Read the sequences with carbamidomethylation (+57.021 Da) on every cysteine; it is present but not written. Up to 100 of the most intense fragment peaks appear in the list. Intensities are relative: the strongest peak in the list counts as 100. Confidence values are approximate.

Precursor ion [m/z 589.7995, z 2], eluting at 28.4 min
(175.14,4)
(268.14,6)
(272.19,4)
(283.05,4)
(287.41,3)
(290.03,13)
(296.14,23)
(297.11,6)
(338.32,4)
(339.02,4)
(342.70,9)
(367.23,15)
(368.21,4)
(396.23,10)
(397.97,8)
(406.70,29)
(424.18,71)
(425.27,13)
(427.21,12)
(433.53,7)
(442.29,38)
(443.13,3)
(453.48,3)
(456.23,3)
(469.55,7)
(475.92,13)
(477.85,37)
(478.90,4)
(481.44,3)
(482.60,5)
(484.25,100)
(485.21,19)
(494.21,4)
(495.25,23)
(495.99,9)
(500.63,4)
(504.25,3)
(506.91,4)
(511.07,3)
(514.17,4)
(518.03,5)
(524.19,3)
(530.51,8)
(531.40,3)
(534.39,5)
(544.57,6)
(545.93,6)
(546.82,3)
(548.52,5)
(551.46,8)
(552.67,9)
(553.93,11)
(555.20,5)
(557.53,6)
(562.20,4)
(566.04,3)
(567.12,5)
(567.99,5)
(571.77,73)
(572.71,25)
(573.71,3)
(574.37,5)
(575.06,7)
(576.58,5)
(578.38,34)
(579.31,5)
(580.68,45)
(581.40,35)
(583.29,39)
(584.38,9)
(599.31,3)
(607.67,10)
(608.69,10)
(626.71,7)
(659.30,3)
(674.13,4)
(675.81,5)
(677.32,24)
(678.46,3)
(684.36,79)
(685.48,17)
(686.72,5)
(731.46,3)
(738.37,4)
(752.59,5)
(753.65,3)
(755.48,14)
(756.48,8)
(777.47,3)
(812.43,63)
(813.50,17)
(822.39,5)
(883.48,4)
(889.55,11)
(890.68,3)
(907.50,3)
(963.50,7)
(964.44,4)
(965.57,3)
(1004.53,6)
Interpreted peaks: 175.14 [y1 +R]; 290.03 [y2 +D]; 427.21 [y3 +H]; 484.25 [y4 +G]; 583.29 [y5 +V]; 684.36 [y6 +T]; 342.70 [y6++]; 755.48 [y7 +A]; 812.43 [y8 +G]; 406.70 [y8++]; 883.48 [y9 +A]; 442.29 [y9++]; 477.85 [y10++ +A]; 296.14 [b3 +[Gln->pyro-Glu]-QLA]; 367.23 [b4 +A]; 424.18 [b5 +G]; 495.25 [b6 +A]; 889.55 [b10]; 1004.53 [b11 +D]; 738.37 [y7-NH3]; 578.38 [b7-H2O]; 677.32 [b8-H2O]; 268.14 [a3]; 396.23 [a5]; 580.68 [prec-H2O++]; 368.21 [b4 isotope]; 425.27 [b5 isotope]; 485.21 [y4 isotope]; 584.38 [y5 isotope]; 678.46 [b8-H2O isotope]; 685.48 [y6 isotope]; 756.48 [y7 isotope]; 813.50 [y8 isotope]; 890.68 [b10 isotope]
Proposed sequence: [Gln->pyro-Glu]-QLAAGATVGHDR (0.99)
Mods: cyclisation to pyroglutamate on the N-terminus
Formula: C49H79N17O17
Mass error: +0.4 ppm
Bonds covered: 10 of 11
Protein: Leucine-binding protein domain-containing protein (ACA1_109120, L8GCL7)
Protein positions: 502-513
Order not shown by the fragments: Q1-L2

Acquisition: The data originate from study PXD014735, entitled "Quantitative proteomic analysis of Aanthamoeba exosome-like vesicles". The biological source of the sample is Acanthamoeba castellanii. EVs isolated from cell-free PYG culture medium by centrifugation and exosome isolation reagent; 10 µg protein reduced, alkylated, trypsin digested in solution, desalted; nanoLC-LTQ-Orbitrap, CID, label-free. Sample conditions: strain: ATCC 30010; material: extracellular vesicles from culture supernatant; medium: PYG medium (proteose peptone yeast extract glucose); extract: exosome-like vesicle protein, trypsin digest, desalted. Digestion: trypsin. Which instrument and fragmentation? LTQ Orbitrap and CID. Fragments were measured at unit resolution, so match them within 0.5 m/z.